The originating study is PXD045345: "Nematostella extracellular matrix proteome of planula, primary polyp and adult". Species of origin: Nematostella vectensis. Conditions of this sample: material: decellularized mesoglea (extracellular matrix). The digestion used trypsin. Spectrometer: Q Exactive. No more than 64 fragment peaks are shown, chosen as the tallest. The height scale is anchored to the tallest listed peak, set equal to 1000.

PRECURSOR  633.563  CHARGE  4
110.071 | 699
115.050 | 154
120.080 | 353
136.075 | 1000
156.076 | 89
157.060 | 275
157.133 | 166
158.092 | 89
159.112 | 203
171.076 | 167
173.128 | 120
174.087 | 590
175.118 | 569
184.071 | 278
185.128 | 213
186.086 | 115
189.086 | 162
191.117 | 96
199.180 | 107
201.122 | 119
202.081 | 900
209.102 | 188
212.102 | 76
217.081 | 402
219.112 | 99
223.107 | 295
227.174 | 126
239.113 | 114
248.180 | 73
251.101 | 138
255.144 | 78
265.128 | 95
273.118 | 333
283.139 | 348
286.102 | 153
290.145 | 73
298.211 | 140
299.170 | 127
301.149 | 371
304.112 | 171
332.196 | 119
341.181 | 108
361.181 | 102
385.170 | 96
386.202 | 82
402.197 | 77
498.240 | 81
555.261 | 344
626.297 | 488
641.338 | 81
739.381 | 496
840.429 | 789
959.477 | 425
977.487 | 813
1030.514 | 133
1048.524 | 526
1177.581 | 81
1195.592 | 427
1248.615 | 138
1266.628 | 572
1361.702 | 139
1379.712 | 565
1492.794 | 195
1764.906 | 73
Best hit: NSVTDSYSNAILAFAHTIAGHADR
Match confidence: very high
Runners-up: n/a
PTMs: none
Monoisotopic mass: 2530.2201 Da
Bonds covered: 18 of 23
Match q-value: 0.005
From protein: Alpha-macroglobulin receptor-binding domain-containing protein (NEMVEDRAFT_v1g11150, A7SSB9)
Precursor neutral mass: 2530.223 Da
Stretches of unproven order: N1-S2, D5-Y7, S8-A10
Fragment assignments: H immonium (110.07), F immonium (120.08), Y immonium (136.08), internal AI-CO (157.13), y1-NH3 (158.09), internal VT-CO (173.13), a2 (174.09), y1 (175.12), b2-H2O (184.07), internal AI (185.13), internal NA (186.09), internal TD-CO (189.09), internal AF-CO (191.12), internal IL-CO (199.18), internal VT (201.12), b2 (202.08), internal AH (209.10), internal TD (217.08), internal AF (219.11), internal SY-CO (223.11), internal IL (227.17), internal HT (239.11), internal SY (251.10), y2-NH3 (273.12), b3-H2O (283.14), internal TDS-H2O (286.10), y2 (290.15), internal AIL (298.21), internal NAI (299.17), b3 (301.15), internal TDS (304.11), internal LAF (332.20), y3 (361.18), b4-NH3 (385.17), internal SNAI (386.20), b4 (402.20), y4 (498.24), y5 (555.26), y6 (626.30), y7 (739.38), y8 (840.43), y9-H2O (959.48), y9 (977.49), y10-H2O (1030.51), y10 (1048.52), y11-H2O (1177.58), y11 (1195.59), y12-H2O (1248.62), y12 (1266.63), y13-H2O (1361.70), y13 (1379.71), y14 (1492.79), y17 (1764.91)